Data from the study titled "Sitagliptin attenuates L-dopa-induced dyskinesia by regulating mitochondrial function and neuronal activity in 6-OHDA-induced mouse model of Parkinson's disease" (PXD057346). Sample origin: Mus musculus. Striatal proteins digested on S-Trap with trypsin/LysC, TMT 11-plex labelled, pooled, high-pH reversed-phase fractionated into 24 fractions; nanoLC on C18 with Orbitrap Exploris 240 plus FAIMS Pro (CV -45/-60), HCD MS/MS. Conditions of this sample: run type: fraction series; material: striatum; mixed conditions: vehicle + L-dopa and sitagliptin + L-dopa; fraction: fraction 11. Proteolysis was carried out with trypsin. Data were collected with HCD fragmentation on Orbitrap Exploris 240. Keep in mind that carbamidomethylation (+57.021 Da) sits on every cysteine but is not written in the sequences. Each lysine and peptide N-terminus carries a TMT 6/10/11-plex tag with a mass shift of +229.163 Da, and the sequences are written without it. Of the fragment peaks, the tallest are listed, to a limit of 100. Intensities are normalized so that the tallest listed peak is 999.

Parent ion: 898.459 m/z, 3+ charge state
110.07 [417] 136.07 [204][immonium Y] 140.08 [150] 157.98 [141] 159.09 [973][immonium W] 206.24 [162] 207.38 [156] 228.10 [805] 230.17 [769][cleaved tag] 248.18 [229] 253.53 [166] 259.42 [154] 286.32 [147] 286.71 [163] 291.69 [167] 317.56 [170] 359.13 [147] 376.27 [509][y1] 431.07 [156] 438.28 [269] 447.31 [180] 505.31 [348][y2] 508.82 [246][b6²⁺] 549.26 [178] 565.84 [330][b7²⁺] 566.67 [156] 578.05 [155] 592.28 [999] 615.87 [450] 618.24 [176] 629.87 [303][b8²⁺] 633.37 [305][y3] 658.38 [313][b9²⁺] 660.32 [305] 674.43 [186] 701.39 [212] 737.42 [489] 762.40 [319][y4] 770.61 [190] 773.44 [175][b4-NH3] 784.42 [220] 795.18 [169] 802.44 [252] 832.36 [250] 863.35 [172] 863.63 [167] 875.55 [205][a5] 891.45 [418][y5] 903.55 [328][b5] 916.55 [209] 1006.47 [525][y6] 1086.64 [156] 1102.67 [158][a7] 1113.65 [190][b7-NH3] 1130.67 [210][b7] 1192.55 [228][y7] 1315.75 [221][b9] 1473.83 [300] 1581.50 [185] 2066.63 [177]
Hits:
  LRQYLLNQGWWDEEQEK (secure)
Mods: only the fixed ones; Molecular formula: C117[13C]8H187N29[15N]2O35; Monoisotopic mass: 2692.4015 Da; Explained intensity: 43%; Taxon: Mus musculus; Neutral mass: 2692.355 Da; Order not shown by the fragments: L1-L5